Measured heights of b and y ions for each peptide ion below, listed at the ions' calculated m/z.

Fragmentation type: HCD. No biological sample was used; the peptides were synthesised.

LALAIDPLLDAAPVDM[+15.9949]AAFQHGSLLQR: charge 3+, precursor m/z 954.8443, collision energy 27
175.119 64 y1
185.128 400 b2
298.213 573 b3
303.178 28 y2
369.250 978 b4
405.733 25 y7 2+
416.262 26 y3
482.334 190 b5
529.346 21 y4
597.361 311 b6
616.378 23 y5
673.399 121 y6
687.851 35 y12 2+
694.413 40 b7
807.497 64 b8
810.458 127 y7
843.425 380 y15 2+
878.944 198 y16 2+
914.462 211 y17 2+
920.582 33 b9
971.976 292 y18 2+
1028.518 168 y19 2+
1085.060 104 y20 2+
1085.585 213 y9
1133.586 999 y21 2+
1156.622 58 y10
1191.099 538 y22 2+
1227.659 38 y11
1247.642 234 y23 2+
1283.160 60 y24 2+
1374.695 61 y12
1489.722 27 y13
1685.843 143 y15
1756.880 28 y16

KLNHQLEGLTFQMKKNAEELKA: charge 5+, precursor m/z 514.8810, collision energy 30
218.150 518 y2
242.186 202 b2
247.148 247 b4 2+
311.177 590 b5 2+
331.234 287 y3
367.719 237 b6 2+
432.240 362 b7 2+
460.277 305 y4
460.751 579 b8 2+
479.590 226 y12 3+
493.288 521 b4
513.273 550 y13 3+
517.293 792 b9 2+
567.817 748 b10 2+
569.975 406 y15 3+
581.318 999 y10 2+
589.319 410 y5
621.347 468 b5
645.348 641 y11 2+
650.684 195 y17 3+
660.356 201 y6
718.882 521 y12 2+
769.406 618 y13 2+
774.399 292 y7
854.459 351 y15 2+

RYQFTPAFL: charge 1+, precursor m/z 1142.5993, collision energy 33
279.170 551 y2
320.172 284 b2
447.260 999 y4
448.230 288 b3
548.308 231 y5
595.299 274 b4
696.346 584 b5
864.436 265 b7
1011.505 514 b8

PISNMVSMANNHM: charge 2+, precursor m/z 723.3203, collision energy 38
150.058 49 y1
211.144 942 b2
287.117 999 y2
298.176 539 b3
401.160 401 y3
412.219 512 b4
515.203 332 y4
543.260 342 b5
586.240 514 y5
642.328 112 b6
717.281 209 y6
804.313 575 y7
903.381 273 y8
1034.422 90 y9
1235.497 272 y11

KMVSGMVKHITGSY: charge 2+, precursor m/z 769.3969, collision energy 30
182.081 570 y1
260.143 346 b2
269.113 407 y2
326.135 113 y3
359.211 639 b3
427.182 349 y4
446.243 222 b4
499.767 216 b9 2+
503.265 91 b5
540.266 227 y5
556.309 368 b10 2+
590.295 195 y11 2+
606.833 646 b11 2+
634.305 333 b6
635.344 369 b12 2+
639.829 369 y12 2+
677.325 892 y6
678.860 713 b13 2+
705.349 453 y13 2+
733.374 365 b7
805.420 518 y7
861.469 304 b8
904.489 256 y8
998.527 269 b9
1092.551 402 y10
1111.611 696 b10
1179.583 999 y11
1278.651 599 y12
1409.692 208 y13

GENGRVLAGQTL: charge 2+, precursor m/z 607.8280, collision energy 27
132.102 104 y1
187.071 105 b2
233.150 791 y2
301.114 17 b3
358.136 6 b4
361.208 29 y3
363.698 9 b7 2+
399.217 50 b8 2+
418.230 30 y4
427.728 52 b9 2+
489.267 54 y5
491.757 130 b10 2+
514.237 88 b5
542.281 266 b11 2+
602.351 27 y6
613.305 139 b6
701.419 8 y7
726.389 601 b7
797.426 809 b8
854.448 335 b9
857.520 7 y8
914.542 47 y9
982.506 999 b10
1028.585 76 y10
1083.554 80 b11

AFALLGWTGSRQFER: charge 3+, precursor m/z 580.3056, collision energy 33
175.119 140 y1
219.113 359 b2
290.148 314 y4 2+
290.150 314 b3
403.234 63 b4
440.225 21 y7 2+
451.230 7 y3
490.749 42 y8 2+
579.289 13 y4
580.814 12 b11 2+
583.789 83 y9 2+
612.299 739 y10 2+
668.841 726 y11 2+
718.378 26 b13 2+
725.383 448 y12 2+
760.902 999 y13 2+
834.436 29 y14 2+

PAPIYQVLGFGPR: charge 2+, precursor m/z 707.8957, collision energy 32
169.097 448 b2
175.119 188 y1
266.150 153 b3
272.172 81 y2
329.193 119 y3
379.234 113 b4
437.251 19 y8 2+
476.262 77 y4
518.782 64 y9 2+
533.283 337 y5
542.297 66 b5
623.851 999 y11 2+
646.367 385 y6
659.369 128 y12 2+
670.356 74 b6
745.436 316 y7
769.424 51 b7
873.494 384 y8
882.508 37 b8
1036.557 755 y9
1149.641 142 y10
1246.694 316 y11
1317.731 57 y12

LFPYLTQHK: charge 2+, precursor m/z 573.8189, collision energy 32
147.113 46 y1
261.160 114 b2
284.172 86 y2
313.685 3 y5 2+
358.213 6 b3
395.216 37 y6 2+
412.230 24 y3
443.743 999 y7 2+
513.278 135 y4
517.277 62 y8 2+
521.276 5 b4
626.362 281 y5
789.425 218 y6
886.478 530 y7